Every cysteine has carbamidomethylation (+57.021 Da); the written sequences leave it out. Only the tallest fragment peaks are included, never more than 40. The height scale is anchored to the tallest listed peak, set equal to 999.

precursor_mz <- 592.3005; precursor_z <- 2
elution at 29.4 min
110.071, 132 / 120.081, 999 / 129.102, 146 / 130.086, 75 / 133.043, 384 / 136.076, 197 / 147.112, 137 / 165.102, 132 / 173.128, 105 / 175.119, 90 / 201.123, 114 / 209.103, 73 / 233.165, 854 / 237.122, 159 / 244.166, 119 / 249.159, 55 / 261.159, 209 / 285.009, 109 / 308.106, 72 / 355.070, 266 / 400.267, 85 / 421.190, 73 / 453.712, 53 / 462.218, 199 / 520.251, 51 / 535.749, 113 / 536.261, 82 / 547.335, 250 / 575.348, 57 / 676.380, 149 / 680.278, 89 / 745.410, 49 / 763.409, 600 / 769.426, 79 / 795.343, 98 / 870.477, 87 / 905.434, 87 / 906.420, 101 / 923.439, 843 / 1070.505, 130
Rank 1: LFCSEFRPK
Estimated probability: 0.99
Formula: C54H82N14O14S
Calculated mass: 1182.5856 Da
Precursor error: +0.7 ppm
Protein match: High mobility group protein B3 (HMGB3, O15347)
Taxon: Homo sapiens
Precursor neutral mass: 1182.586 Da
Fragment matches: 120.081 (imm F); 129.102 (y1-H2O); 130.086 (y1-NH3); 133.043 (imm C(cam)); 147.112 (y1); 233.165 (a2); 244.166 (y2); 261.159 (b2); 308.106 (internal-FC); 400.267 (y3); 421.190 (b3); 453.712 (y7-NH3++); 462.218 (y7++); 520.251 (internal-SEFR); 547.335 (y4); 676.380 (y5); 763.409 (y6); 905.434 (y7-H2O); 906.420 (y7-NH3); 923.439 (y7); 1070.505 (y8)

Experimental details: The sample material stems from Homo sapiens. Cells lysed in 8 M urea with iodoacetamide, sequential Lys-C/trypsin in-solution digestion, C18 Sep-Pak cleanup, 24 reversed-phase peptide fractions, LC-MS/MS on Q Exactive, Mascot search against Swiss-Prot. Fragmentation type: HCD.